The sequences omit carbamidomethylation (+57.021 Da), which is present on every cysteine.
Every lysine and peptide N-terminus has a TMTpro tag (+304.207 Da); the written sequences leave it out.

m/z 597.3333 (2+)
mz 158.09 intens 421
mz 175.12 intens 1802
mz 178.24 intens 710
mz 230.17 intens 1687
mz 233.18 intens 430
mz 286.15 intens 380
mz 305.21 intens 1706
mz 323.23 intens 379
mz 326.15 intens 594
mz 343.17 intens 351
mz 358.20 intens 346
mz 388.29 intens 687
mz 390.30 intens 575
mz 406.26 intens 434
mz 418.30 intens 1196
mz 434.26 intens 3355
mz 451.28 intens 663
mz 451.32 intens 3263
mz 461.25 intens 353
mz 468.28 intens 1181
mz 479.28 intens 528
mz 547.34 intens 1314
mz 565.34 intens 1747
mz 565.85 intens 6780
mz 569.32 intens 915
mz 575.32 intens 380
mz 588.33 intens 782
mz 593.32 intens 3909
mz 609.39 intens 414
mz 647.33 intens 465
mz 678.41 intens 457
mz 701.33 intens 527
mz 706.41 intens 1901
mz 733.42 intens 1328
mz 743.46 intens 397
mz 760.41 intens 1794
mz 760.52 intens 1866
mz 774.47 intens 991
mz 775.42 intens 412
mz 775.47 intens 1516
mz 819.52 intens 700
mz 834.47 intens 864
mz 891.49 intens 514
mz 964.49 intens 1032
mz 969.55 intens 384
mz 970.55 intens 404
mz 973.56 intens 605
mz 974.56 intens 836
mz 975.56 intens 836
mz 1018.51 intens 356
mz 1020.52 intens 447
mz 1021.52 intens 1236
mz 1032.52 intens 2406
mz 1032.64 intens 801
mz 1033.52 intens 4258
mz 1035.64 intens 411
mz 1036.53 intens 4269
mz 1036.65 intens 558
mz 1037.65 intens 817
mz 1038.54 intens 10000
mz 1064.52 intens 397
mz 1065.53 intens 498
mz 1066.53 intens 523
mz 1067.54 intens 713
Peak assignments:
175.12: y1 +R
461.25: y4 +TGQ
647.33: y5 +W
760.41: y6 +L
434.26: b1 +E
547.34: b2 +L
733.42: b3 +W
834.47: b4 +T
891.49: b5 +G
158.09: y1-NH3
286.15: y2-NH3
343.17: y3-NH3
406.26: a1
588.33: prec-H2O++
305.21: tag ion
Possible sequences:
* ELWTGQR (99%)
Modifications: only the fixed ones | Elemental formula: C47[13C]7H85N13[15N]2O15 | Monoisotopic mass: 1192.6525 Da | Error: -0.4 ppm | Backbone bonds with an ion: 6 of 6 | From protein: Armadillo repeat-containing protein 6 (ARMC6, Q6NXE6)

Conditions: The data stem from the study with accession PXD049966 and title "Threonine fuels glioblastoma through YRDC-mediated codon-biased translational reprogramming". Material from Homo sapiens was analysed. The study asks how threonine and the tRNA t6A-modifying enzyme YRDC support elevated translation in glioblastoma stem cells. Proteomes of patient-derived glioblastoma stem cells grown in control or threonine-altered medium were compared using multiplexed TMTpro labelling. Sample details: strain: GSC456; material: glioblastoma stem cells; health: glioblastoma; fraction: 04. The peptides come from proteins digested with trypsin. MS instrument: Orbitrap Fusion Lumos | fragmentation: HCD.